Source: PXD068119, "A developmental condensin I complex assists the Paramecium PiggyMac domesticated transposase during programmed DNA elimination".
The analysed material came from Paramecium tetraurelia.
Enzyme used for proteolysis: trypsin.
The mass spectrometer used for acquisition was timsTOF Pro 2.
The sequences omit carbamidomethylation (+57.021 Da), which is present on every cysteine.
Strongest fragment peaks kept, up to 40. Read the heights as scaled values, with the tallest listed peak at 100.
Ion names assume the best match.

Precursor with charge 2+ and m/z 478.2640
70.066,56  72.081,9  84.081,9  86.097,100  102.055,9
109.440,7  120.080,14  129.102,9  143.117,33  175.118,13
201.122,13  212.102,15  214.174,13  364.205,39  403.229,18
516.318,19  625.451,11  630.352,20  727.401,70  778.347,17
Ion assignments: 86.097 immonium L/I; 727.401 y(6); 70.066 immonium P; 364.205 y(6)++; 630.352 y(5); 516.318 y(4); 403.229 y(3); 212.102 internal-PN; 201.122 a(2); 175.118 y(1)
Call: LDPNILDR - very strong
PTMs: none
Elemental formula: C41H70N12O14
Error: +0.0 ppm
Bonds covered: 5 of 7
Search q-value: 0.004
Observed mass: 954.513 Da
Order taken from the database: L1-D2, L6-D7